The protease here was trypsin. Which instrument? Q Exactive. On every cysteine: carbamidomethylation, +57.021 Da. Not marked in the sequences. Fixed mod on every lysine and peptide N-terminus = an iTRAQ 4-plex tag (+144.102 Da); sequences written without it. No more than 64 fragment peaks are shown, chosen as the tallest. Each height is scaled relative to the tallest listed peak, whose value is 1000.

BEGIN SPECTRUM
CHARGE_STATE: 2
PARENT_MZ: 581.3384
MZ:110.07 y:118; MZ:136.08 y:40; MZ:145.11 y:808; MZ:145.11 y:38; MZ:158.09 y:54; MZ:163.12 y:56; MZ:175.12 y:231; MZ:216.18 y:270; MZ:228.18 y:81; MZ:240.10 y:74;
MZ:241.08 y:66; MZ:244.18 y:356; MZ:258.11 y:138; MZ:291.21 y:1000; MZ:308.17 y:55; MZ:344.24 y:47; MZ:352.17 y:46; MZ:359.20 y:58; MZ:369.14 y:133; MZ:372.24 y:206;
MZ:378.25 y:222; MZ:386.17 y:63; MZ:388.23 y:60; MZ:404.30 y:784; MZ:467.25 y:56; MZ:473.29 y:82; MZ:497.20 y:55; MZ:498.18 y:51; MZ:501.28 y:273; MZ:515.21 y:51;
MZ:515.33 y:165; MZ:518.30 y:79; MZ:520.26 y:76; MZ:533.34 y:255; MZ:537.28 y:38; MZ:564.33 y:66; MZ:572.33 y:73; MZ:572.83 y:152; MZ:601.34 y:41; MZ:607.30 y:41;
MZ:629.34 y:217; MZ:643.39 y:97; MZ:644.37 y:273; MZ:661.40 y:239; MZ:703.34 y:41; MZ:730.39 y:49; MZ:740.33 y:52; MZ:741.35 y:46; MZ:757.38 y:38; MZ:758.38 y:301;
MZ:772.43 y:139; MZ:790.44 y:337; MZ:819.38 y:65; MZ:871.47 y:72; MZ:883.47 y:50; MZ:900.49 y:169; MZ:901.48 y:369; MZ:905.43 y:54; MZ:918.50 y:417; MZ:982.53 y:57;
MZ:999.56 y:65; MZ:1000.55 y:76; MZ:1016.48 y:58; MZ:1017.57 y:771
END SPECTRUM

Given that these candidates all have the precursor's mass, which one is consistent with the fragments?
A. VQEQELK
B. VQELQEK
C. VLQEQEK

VQEQELK, listed as A.

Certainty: very strong, 99%
Interpreted peaks:
y1	291.21
tag ion	145.11
y2	404.30
y6	918.50
y6-NH3	901.48
b1	244.18
y5	790.44
b5	758.38
b3	501.28
y4-NH3	644.37
a1	216.18
y3	533.34
y4	661.40
b4	629.34
b2	372.24
y6-H2O	900.49
y3-H2O	515.33
p-NH3^2	572.83
y5-H2O	772.43
int QE	258.11
y4-H2O	643.39
a3	473.29
int QE-H2O	240.10
p-H2O^2	572.33
b6	871.47
int QEQ	386.17
int QEQE	515.21
a5	730.39
a2	344.24
b5-NH3	741.35
a4	601.34